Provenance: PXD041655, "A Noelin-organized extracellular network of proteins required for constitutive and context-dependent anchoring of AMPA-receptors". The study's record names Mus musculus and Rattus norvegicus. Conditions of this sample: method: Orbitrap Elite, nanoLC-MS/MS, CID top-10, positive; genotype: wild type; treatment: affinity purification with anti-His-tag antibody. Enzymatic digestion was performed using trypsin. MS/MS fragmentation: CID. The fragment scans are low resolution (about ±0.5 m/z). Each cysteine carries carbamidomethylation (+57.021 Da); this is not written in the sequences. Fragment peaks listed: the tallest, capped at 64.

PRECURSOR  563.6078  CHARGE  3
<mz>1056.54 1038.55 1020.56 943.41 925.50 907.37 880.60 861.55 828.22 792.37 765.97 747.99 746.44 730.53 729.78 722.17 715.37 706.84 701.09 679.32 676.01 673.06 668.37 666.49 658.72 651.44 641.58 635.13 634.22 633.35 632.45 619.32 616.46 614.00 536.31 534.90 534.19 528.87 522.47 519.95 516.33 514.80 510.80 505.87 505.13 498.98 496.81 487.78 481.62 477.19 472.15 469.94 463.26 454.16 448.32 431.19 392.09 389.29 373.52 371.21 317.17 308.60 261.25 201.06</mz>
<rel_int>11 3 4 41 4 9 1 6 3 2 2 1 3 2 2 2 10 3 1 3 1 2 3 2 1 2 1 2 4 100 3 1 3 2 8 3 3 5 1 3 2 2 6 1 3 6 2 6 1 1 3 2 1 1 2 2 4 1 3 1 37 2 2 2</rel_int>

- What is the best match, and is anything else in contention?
  ASTYEYIDIPFQNK
Certainty: confident
Runners-up: nothing close

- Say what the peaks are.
  633.35 is y5, 943.41 is b8, 317.17 is y5++, 1056.54 is b9, 715.37 is b6 or y11++, 536.31 is y4, 487.78 is y8++, 861.55 is y7, 528.87 is b9++, 634.22 is y5 isotope, 925.50 is b8-H2O, 534.19 is b5-H2O, 519.95 is b9-H2O++, 746.44 is y6, 472.15 is b8++, 1038.55 is b9-H2O, 765.97 is y12++

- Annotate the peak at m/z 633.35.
  m/z 633.35 is due to y5, that is, the last 5 residues (PFQNK), charge 1+.

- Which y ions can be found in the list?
  y4, y5, y6, y7, y8 and y12.